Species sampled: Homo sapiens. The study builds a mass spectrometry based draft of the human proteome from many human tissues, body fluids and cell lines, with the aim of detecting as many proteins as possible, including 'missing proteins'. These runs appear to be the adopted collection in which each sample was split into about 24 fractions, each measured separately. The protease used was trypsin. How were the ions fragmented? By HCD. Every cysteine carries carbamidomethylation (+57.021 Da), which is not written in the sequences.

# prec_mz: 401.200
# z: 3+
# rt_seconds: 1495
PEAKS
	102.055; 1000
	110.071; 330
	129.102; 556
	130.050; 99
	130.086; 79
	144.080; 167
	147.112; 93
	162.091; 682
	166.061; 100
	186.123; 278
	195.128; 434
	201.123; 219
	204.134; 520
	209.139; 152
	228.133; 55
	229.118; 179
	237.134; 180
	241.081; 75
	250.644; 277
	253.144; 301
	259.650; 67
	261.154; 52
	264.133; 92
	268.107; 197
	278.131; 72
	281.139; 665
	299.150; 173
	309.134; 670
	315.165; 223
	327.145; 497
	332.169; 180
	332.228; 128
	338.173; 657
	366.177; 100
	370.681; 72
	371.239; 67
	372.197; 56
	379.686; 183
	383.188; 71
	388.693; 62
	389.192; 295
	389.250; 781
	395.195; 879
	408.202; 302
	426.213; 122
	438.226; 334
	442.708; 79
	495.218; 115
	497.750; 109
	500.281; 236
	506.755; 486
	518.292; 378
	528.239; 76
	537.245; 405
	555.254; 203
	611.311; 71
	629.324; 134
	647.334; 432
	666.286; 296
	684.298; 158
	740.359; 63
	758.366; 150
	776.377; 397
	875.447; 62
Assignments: 102.055 is immonium E, 110.071 is immonium H, 129.102 is y1-H2O, 130.086 is y1-NH3, 147.112 is y1, 162.091 is a1, 186.123 is y2-H2O, 195.128 is y4++, 201.123 is internal VE-CO, 204.134 is y2, 209.139 is internal HV-CO, 229.118 is internal VE, 237.134 is internal HV, 250.644 is y5-H2O++, 259.650 is y5++, 278.131 is b4++, 299.150 is a2, 309.134 is b2-H2O, 315.165 is y6-H2O++, 327.145 is b2, 332.228 is y3, 338.173 is y9+++, 366.177 is internal HVE, 371.239 is y4-H2O, 379.686 is y7-H2O++, 388.693 is y7++, 389.250 is y4, 395.195 is parent-H2O+++, 408.202 is b3-H2O, 426.213 is b3, 438.226 is y8++, 495.218 is internal HVEE, 497.750 is y9-H2O++, 500.281 is y5-H2O, 506.755 is y9++, 518.292 is y5, 528.239 is b9++, 537.245 is b4-H2O, 555.254 is b4, 629.324 is y6-H2O, 647.334 is y6, 666.286 is b5-H2O, 684.298 is b5, 758.366 is y7-H2O, 776.377 is y7, 875.447 is y8
Interpretation: (+42.01)-FHVEEEGKGK
Estimated probability: 99%
Matched intensity: 84%; Protein: Phosphoglycerate kinase 1 (PGK1, P00558); Residues: 124-133; Observed mass: 1200.578 Da; Order taken from the database: none